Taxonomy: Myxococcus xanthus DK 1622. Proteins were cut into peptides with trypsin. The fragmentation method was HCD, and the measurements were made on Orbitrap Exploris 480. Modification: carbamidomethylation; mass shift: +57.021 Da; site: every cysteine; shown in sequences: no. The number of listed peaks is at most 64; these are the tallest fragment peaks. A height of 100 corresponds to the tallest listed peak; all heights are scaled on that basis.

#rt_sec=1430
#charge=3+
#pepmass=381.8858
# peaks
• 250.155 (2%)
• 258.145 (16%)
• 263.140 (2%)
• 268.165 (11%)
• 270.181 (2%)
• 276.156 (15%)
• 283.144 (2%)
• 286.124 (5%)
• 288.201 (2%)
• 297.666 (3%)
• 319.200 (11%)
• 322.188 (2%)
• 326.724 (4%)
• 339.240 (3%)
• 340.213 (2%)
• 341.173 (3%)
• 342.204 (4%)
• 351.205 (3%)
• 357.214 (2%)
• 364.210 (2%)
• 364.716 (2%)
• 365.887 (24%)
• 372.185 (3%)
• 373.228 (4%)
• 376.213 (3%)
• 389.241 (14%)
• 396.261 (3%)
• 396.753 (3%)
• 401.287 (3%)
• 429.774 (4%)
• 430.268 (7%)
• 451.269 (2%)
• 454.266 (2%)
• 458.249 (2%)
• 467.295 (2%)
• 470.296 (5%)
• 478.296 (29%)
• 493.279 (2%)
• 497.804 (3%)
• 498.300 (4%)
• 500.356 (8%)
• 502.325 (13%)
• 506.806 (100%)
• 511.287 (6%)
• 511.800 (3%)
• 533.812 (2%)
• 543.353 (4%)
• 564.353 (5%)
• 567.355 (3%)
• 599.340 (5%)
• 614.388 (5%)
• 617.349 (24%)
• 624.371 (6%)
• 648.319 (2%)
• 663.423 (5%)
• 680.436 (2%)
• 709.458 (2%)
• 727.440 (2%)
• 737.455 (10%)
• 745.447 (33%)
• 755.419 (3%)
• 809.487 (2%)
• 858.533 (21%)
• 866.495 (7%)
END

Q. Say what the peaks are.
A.
276.156 → y2
389.241 → y3
502.325 → y4
617.349 → y5
745.447 → y6
373.228 → y6^2+
858.533 → y7
429.774 → y7^2+
478.296 → y8^2+
319.200 → y8^3+
506.806 → y9^2+
286.124 → b3
755.419 → b7
258.145 → y2-H2O
599.340 → y5-H2O
727.440 → y6-H2O
364.716 → y6-NH3^2+
497.804 → y9-H2O^2+
376.213 → parent-NH3^3+
268.165 → int. GPL
339.240 → int. PLK
342.204 → int. DLL
357.214 → int. LKD
396.261 → int. GPLK
454.266 → int. PLKD
470.296 → int. LKDL
567.355 → int. PLKDL
680.436 → int. PLKDLL

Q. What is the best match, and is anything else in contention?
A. MGPLKDLLEK (secure)